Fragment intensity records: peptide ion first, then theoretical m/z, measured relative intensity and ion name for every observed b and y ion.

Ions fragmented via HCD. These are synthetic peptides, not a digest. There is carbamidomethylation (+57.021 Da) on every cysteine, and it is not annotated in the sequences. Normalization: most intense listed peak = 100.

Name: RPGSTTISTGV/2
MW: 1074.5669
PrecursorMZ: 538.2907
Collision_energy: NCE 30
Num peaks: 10
118.086 55 y1
175.108 97 y2
276.155 46 y3
363.187 15 y4
400.717 15 b8^2
600.310 48 b6
713.394 100 b7
800.426 91 b8
901.474 83 b9
958.495 54 b10

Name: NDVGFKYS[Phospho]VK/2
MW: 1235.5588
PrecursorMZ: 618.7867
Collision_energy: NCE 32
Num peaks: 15
147.113 24 y1
230.077 100 b2
246.181 8 y2
329.146 31 b3
386.167 7 b4
413.180 4 y3
454.717 2 y7^2
504.252 7 y8^2
533.235 3 b5
576.243 2 y4
704.338 4 y5
824.394 2 b7
851.406 4 y6
908.428 20 y7
1007.496 5 y8

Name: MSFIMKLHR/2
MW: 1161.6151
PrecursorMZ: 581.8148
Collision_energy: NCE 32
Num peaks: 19
175.119 39 y1
219.080 23 b2
277.182 1 y4^2
312.178 22 y2
342.702 8 y5^2
366.148 30 b3
399.244 15 y6^2
425.262 32 y3
472.779 32 y7^2
479.232 10 b4
516.295 32 y8^2
553.357 46 y4
610.273 1 b5
684.397 100 y5
797.481 39 y6
851.452 3 b7
944.550 19 y7
988.511 2 b8
1031.582 19 y8

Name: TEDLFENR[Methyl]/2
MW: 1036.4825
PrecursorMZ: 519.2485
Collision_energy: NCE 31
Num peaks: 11
189.135 5 y1
231.098 37 b2
290.148 1 y4^2
303.178 17 y2
346.124 40 b3
432.220 23 y3
459.209 3 b4
579.289 55 y4
692.373 30 y5
807.400 100 y6
936.442 7 y7

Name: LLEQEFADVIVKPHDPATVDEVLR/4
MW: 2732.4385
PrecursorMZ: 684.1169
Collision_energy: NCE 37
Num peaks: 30
175.119 14 y1
227.175 39 b2
288.203 5 y2
356.218 6 b3
387.271 12 y3
516.314 33 y4
613.319 4 b5
626.320 13 y11^2
631.341 39 y5
674.846 27 y12^2
730.409 27 y6
738.894 17 y13^2
760.388 2 b6
788.428 8 y14^2
831.457 33 y7
844.970 10 y15^2
894.504 6 y16^2
902.494 11 y8
946.452 2 b8
952.018 8 y17^2
987.536 7 y18^2
999.547 100 y9
1002.525 2 b18^2
1061.071 3 y19^2
1114.574 15 y10
1125.592 2 y20^2
1251.633 5 y11
1348.686 49 y12
1476.781 5 y13
1575.849 3 y14

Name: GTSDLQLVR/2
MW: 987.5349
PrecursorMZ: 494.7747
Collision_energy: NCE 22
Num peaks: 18
159.076 75 b2
175.119 47 y1
246.108 3 b3
274.187 37 y2
314.711 9 y5^2
361.135 17 b4
372.224 1 y6^2
387.271 54 y3
415.740 56 y7^2
466.264 13 y8^2
474.219 24 b5
515.330 86 y4
602.278 8 b6
628.414 39 y5
715.362 8 b7
743.441 34 y6
814.430 8 b8
830.473 100 y7

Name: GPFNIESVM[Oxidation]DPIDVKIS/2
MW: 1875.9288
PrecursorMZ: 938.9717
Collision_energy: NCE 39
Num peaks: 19
155.081 100 b2
219.134 7 y2
302.150 35 b3
347.229 53 y3
416.193 48 b4
446.297 16 y4
529.277 19 b5
561.324 9 y5
658.320 4 b6
745.352 3 b7
771.461 24 y7
844.420 2 b8
886.488 2 y8
910.461 2 y16^2
991.455 2 b9
1033.523 2 y9
1106.482 5 b10
1219.624 2 y11
1348.667 2 y12

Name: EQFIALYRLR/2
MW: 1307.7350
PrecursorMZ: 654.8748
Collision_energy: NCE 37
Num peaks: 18
175.119 52 y1
258.108 100 b2
288.203 14 y2
360.729 4 y5^2
396.248 10 y6^2
405.177 33 b3
444.304 5 y3
452.790 12 y7^2
518.261 3 b4
526.324 24 y8^2
590.353 63 y9^2
607.367 12 y4
720.452 15 y5
791.489 42 y6
904.573 21 y7
1021.547 11 b8
1051.641 19 y8
1134.631 3 b9

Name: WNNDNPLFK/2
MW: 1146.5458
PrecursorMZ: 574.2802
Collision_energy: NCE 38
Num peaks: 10
147.113 59 y1
294.181 80 y2
301.130 15 b2
407.265 8 y3
504.318 100 y4
618.361 20 y5
644.242 5 b5
733.388 13 y6
847.431 21 y7
961.474 27 y8

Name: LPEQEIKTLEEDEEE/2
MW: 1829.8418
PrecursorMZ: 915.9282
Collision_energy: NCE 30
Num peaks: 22
148.060 33 y1
211.144 24 b2
277.103 19 y2
340.187 26 b3
468.245 25 b4
597.288 100 b5
655.846 22 b11^2
710.372 51 b6
713.359 61 b12^2
777.880 28 b13^2
838.467 22 b7
842.402 30 b14^2
859.386 39 y14^2
939.515 14 b8
1052.599 17 b9
1121.484 25 y9
1181.641 19 b10
1234.568 16 y10
1310.684 19 b11
1363.611 14 y11
1425.711 19 b12
1554.753 15 b13